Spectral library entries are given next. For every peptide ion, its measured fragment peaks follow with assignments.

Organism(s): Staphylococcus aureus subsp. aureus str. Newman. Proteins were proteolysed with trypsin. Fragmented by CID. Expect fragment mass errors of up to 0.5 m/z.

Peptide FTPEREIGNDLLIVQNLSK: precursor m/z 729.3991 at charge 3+
BEGIN PEAKS
1. 456.30 / 7
2. 457.91 / 9
3. 461.43 / 10 <y4>
4. 572.46 / 8
5. 580.39 / 10 <b10(2+)>
6. 589.46 / 25 <y5>
7. 611.26 / 7
8. 614.55 / 17
9. 619.72 / 8
10. 622.80 / 10
11. 623.55 / 11
12. 628.09 / 19
13. 637.01 / 48 <b11(2+)>
14. 641.49 / 8
15. 644.64 / 8
16. 646.93 / 35 <y17(3+)>
17. 670.77 / 11
18. 675.72 / 14
19. 676.48 / 9
20. 679.59 / 23
21. 684.73 / 47
22. 685.45 / 18
23. 687.71 / 8
24. 688.53 / 100 <y6>
25. 689.55 / 18 <y6 M+1>
26. 693.63 / 76 <b12(2+)>
27. 701.35 / 11
28. 704.40 / 8
29. 711.66 / 25
30. 712.45 / 8
31. 714.91 / 19
32. 715.56 / 73
33. 717.91 / 9
34. 719.84 / 16
35. 720.63 / 49
36. 741.20 / 12
37. 750.13 / 28 <b13(2+)>
38. 790.74 / 11
39. 799.70 / 12 <b14(2+)>
40. 801.58 / 82 <y7>
41. 802.62 / 14 <y7 M+1>
42. 803.61 / 10
43. 837.38 / 14
44. 858.37 / 12
45. 863.71 / 22 <b15(2+)>
46. 864.99 / 10
47. 865.79 / 9
48. 869.67 / 28
49. 889.88 / 8
50. 894.30 / 7
51. 911.56 / 8
52. 914.67 / 35 <y8>
53. 915.66 / 13 <y8 M+1>
54. 917.56 / 12
55. 959.99 / 12
56. 960.96 / 8
57. 969.89 / 89 <y17(2+)>
58. 977.32 / 45 <b17(2+)>
59. 980.84 / 9
60. 1011.96 / 8
61. 1020.94 / 17
62. 1031.93 / 11
63. 1032.77 / 14
64. 1087.65 / 8
END PEAKS
Conf.: secure, 99%

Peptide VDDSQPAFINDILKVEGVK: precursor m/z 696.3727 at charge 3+
BEGIN PEAKS
1. 330.28 / 1
2. 399.27 / 1
3. 417.17 / 1
4. 510.34 / 1
5. 527.11 / 3 <b5-18>
6. 528.19 / 2
7. 545.20 / 9 <b5>
8. 557.83 / 1
9. 614.59 / 3 <y11(2+)>
10. 678.53 / 1
11. 684.65 / 2
12. 688.00 / 2
13. 723.50 / 1
14. 772.18 / 100 <y14(2+)>
15. 773.00 / 9
16. 827.64 / 5
17. 836.29 / 7 <y15(2+)>
18. 879.50 / 5 <y16(2+)>
19. 880.18 / 8
20. 928.36 / 3
21. 929.17 / 1
22. 937.26 / 23 <y17(2+)>
23. 938.09 / 3
24. 994.82 / 11 <y18(2+)>
25. 995.79 / 1
END PEAKS
Conf.: secure, 99%